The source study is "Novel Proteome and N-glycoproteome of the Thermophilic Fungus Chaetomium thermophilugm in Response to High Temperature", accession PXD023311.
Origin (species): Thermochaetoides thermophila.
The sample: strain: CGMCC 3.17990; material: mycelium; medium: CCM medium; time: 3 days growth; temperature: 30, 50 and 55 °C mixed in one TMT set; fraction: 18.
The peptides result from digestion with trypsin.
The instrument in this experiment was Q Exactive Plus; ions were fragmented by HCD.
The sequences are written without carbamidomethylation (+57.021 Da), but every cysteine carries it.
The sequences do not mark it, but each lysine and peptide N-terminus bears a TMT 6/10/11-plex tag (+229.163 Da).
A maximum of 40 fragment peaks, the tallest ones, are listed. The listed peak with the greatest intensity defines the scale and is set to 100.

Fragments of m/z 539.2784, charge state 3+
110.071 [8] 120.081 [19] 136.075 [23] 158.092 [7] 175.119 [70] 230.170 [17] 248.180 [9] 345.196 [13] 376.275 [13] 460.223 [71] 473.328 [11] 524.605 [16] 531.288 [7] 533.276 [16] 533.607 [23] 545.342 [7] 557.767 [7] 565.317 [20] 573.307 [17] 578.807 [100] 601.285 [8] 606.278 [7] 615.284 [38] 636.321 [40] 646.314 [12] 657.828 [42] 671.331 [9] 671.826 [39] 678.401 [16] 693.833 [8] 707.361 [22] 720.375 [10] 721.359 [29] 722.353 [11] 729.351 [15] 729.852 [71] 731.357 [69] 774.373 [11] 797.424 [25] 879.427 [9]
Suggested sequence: no reliable match
Observed mass: 1614.813 Da